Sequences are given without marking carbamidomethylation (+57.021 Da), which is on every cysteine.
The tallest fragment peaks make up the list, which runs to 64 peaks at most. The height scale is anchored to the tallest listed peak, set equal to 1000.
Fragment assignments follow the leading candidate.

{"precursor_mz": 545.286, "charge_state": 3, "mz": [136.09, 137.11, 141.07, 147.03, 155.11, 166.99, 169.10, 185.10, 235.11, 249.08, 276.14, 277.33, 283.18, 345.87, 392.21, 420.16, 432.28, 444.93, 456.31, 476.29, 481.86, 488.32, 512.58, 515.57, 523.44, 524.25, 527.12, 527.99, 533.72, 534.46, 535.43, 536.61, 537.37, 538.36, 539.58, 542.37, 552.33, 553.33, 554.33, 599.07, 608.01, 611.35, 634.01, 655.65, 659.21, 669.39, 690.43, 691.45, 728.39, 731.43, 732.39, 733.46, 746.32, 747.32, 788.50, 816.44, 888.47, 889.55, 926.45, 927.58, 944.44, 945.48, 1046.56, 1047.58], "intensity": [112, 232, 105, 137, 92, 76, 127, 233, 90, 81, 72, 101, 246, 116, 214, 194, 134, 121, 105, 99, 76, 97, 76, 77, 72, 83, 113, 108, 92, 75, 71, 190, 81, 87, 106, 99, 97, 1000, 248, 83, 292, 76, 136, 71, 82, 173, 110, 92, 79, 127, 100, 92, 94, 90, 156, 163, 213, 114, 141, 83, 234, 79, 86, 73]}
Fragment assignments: y1 +R[+10.0083] = 185.10; y4 +SAI = 456.31; y5 +P = 553.33; y5 2+ = 277.33; y6 +H = 690.43; y6 2+ = 345.87; y8 +PT = 888.47; y8 2+ = 444.93; y9 2+ +S = 488.32; y10 +A = 1046.56; y10 2+ = 524.25; y12 2+ +PA = 608.01; b2 +PG = 155.11; b3 +Q = 283.18; b4 +H = 420.16; b8 = 746.32; b10 +PT = 944.44; b2-H2O = 137.11; b8-H2O = 728.39; b10-H2O = 926.45; a4 = 392.21; p-H2O 3+ = 539.58; y5 iso1 = 554.33; y8 iso1 = 889.55; b10-H2O iso1 = 927.58; b10 iso1 = 945.48; y10 iso1 = 1047.58
Rank 1: PGQHPAASPTHPSAIR[+10.0083]
Reliability: secure, 99%
Chemical formula: C64[13C]6H110N20[15N]4O21; Calculated monoisotopic mass: 1632.8360 Da; Intensity explained: 56%; Bond coverage: 10 of 15; Source protein: Kinesin-1 heavy chain (KIF5B, P33176); Position in protein: 926-941; Neutral mass: 1632.836 Da; Residues whose order the peaks leave open: P1-G2, P5-A6, P9-T10, S13-I15

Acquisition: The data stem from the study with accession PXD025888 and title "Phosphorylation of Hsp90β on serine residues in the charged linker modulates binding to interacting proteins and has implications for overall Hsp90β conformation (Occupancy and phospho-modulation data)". The sample derives from Homo sapiens. Recorded on Orbitrap Fusion. Fragment masses are of low resolution, good to about 0.5 m/z.